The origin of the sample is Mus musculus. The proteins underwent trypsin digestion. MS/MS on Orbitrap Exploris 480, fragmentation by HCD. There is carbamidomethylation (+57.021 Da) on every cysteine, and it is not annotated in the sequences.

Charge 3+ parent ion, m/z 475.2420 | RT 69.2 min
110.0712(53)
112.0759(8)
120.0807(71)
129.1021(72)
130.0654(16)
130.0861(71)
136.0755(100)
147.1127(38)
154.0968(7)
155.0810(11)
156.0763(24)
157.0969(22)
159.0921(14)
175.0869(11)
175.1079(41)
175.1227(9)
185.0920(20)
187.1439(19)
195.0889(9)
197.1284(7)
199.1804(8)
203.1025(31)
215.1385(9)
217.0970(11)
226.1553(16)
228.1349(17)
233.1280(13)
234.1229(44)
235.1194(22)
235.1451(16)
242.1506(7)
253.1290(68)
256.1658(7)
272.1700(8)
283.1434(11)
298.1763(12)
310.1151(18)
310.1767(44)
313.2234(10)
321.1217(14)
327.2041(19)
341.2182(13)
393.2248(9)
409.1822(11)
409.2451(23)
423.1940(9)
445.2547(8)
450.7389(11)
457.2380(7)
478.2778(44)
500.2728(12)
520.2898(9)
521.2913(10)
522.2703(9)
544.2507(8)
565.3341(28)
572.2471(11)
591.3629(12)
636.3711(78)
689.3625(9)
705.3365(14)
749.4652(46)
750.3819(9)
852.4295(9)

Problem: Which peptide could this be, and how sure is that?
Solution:
1) NFYVDGHIPKPH 99%

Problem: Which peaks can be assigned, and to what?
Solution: 156.0763 (y1), 253.1290 (y2), 478.2778 (y4), 591.3629 (y5), 393.2248 (y7^2), 450.7389 (y8^2), 500.2728 (y9^2), 235.1194 (y2-H2O), 234.1229 (a2), 310.1151 (int. DGH), 409.1822 (int. VDGH), 110.0712 (immonium H), 120.0807 (immonium F), 136.0755 (immonium Y)

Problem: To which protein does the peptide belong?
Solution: Ferredoxin-2, mitochondrial (Fdx2, Q9CPW2), residues 163 to 174 (shared; other genes: 1).

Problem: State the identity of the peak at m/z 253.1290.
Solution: Ion: y2. m/z: 253.1290. Corresponds to the last 2 residues (PH), charge 1+.

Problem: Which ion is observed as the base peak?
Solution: m/z 136.0755 is immonium Y: the immonium ion of tyrosine.